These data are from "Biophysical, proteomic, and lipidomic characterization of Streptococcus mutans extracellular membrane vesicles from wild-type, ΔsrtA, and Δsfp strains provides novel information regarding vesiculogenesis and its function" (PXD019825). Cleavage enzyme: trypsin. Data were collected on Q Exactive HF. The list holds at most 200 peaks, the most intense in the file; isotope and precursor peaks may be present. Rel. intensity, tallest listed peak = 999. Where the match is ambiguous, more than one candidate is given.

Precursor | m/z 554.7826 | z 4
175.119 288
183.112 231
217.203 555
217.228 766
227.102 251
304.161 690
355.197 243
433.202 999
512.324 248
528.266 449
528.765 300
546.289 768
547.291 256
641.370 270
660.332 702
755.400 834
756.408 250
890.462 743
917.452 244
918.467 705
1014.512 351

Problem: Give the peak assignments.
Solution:
- y1 +R, 175.119
- y2 +E, 304.161
- y3 +E, 433.202
- y4 +I, 546.289
- y5 +N, 660.332
- y7 +EK, 917.452
- y8 +P, 1014.512
- b4, 512.324
- b5 +E, 641.370
- b6 +N, 755.400
- b7 +Y, 918.467
- b8²⁺ +H, 528.266
- internal PE, 227.102
- internal PEK, 355.197
- b8²⁺+i, 528.765
- y4+i, 547.291
- b6+i, 756.408

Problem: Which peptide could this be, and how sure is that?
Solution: RLLEENYHFPEKNIEER 99%